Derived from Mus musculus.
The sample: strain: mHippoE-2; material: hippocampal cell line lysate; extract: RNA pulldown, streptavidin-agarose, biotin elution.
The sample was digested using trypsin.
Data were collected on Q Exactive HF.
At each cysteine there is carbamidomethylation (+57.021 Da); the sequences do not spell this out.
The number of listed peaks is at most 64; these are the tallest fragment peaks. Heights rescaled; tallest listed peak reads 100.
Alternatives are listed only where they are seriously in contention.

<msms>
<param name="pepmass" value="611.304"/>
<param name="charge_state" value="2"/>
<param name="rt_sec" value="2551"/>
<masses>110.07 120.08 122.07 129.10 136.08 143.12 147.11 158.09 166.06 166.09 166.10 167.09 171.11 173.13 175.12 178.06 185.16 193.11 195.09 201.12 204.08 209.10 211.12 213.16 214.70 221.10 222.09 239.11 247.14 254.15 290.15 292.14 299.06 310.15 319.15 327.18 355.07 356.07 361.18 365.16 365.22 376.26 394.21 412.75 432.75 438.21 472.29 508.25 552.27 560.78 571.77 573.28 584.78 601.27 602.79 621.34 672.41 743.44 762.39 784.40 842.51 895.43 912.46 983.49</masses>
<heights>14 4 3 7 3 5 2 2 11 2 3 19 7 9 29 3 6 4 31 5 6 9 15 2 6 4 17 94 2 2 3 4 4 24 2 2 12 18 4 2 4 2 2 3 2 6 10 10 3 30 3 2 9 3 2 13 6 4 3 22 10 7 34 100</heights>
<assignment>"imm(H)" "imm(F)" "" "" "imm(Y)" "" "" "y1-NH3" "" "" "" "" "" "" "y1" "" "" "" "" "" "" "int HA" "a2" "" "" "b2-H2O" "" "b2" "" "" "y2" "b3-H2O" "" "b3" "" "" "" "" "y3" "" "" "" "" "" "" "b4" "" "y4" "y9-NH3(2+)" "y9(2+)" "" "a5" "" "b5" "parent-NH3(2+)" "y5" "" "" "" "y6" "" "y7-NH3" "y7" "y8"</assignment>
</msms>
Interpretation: THAQYLFADR 99%
Modified residues: none
Intensity explained: 64%
Backbone bonds with an ion: 9 of 9
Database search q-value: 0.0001
Source protein: rRNA N(6)-adenosine-methyltransferase ZCCHC4 (Zcchc4, Q8BKW4)
Measured neutral mass: 1220.593 Da
Order taken from the database: none